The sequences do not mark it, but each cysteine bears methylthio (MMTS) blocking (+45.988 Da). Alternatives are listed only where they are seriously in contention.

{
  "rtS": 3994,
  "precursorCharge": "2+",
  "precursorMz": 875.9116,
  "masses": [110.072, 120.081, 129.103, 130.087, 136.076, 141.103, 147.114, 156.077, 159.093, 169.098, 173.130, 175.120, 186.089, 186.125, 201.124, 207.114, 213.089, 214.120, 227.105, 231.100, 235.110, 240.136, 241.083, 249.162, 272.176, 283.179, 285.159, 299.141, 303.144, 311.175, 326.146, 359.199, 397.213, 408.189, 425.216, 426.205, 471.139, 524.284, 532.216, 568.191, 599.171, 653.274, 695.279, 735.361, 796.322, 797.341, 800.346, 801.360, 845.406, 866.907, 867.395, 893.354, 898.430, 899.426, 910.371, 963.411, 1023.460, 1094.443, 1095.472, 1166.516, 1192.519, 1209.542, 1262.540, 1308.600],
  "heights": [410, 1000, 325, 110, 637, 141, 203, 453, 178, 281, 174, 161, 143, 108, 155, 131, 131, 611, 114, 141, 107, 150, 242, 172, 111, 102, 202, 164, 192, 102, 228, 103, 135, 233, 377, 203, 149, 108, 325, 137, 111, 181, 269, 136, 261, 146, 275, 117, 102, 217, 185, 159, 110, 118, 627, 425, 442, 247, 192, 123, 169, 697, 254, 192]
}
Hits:
#1 VNAGTVWINTYNDFH (confidence 99%)
Modified residues: none
Chemical formula: C80H111N21O24
Monoisotopic mass: 1749.8111 Da
Matched intensity: 57%
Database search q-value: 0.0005
Protein: Potassium-activated aldehyde dehydrogenase, mitochondrial (ALD4, P46367)
Protein positions: 468-482
Measured neutral mass: 1749.809 Da
Termini: one end was not made by the enzyme
Stretches of unproven order: V1-N2, G4-T5, N12-D13
Matched peaks: 110.07 Imm-H, 120.08 Imm-F, 136.08 Imm-Y, 156.08 y_1+, 159.09 Imm-W, 173.13 internal TV-CO, 186.09 internal NA, 186.13 a_2+, 201.12 internal TV, 214.12 b_2+, 285.16 b_3+, 303.14 y_2+, 425.22 b_5-H2O+, 426.21 b_5-NH3+, 524.28 b_6-H2O+, 532.22 y_4+, 695.28 y_5+, 796.32 y_6+, 866.91 prec-H2O++, 867.40 prec-NH3++, 893.35 y_7-NH3+, 910.37 y_7+, 1023.46 y_8+, 1192.52 y_9-NH3+, 1209.54 y_9+, 1308.60 y_10+

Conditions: organism=Saccharomyces cerevisiae. The sample: material: mitochondria; method: Orbitrap Exploris 480, DDA positive mode. The digest was prepared with trypsin.